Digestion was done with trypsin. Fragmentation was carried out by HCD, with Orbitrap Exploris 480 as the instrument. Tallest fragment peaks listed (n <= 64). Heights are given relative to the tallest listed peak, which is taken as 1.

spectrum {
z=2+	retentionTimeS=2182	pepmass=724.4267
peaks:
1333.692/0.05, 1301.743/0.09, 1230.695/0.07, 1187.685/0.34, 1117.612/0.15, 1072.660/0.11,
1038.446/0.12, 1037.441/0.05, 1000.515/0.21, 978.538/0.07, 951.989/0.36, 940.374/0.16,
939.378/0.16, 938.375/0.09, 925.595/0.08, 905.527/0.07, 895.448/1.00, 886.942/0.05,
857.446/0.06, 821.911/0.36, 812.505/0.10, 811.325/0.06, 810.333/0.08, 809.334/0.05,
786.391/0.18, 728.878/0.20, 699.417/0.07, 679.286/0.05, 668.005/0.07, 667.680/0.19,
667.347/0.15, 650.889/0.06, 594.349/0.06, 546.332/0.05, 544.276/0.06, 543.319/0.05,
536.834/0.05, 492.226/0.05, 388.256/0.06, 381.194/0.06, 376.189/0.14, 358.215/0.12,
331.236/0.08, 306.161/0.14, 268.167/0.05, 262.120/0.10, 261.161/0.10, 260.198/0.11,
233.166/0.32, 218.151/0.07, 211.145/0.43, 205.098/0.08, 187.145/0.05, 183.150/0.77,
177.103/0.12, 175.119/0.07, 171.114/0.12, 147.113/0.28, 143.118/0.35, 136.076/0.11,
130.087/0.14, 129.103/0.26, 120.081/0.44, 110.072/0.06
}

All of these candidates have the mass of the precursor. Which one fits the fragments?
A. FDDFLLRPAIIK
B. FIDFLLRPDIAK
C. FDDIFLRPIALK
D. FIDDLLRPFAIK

FIDFLLRPDIAK (B). A count of matched b and y ions gives 4 for A, 18 for B, 6 for C and 12 for D.

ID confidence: high, 99%
Marked peaks: 120.081 immonium F, 129.103 y1-H2O, 130.087 y1-NH3, 147.113 y1, 218.151 y2, 233.166 a2, 261.161 b2, 331.236 y3, 376.189 b3, 536.834 y9²⁺, 543.319 y5, 594.349 y10²⁺, 650.889 y11²⁺, 699.417 y6, 812.505 y7, 905.527 b7, 925.595 y8, 1072.660 y9, 1117.612 b9, 1187.685 y10, 1230.695 b10, 1301.743 b11
Apparently also in the isolation window: GFGFVEMADADMR (2+, m/z 723.32): 175.119 y1, 205.098 b2, 262.120 b3, 306.161 y2, 492.226 y4, 809.334 y7, 938.375 y8, 1037.441 y9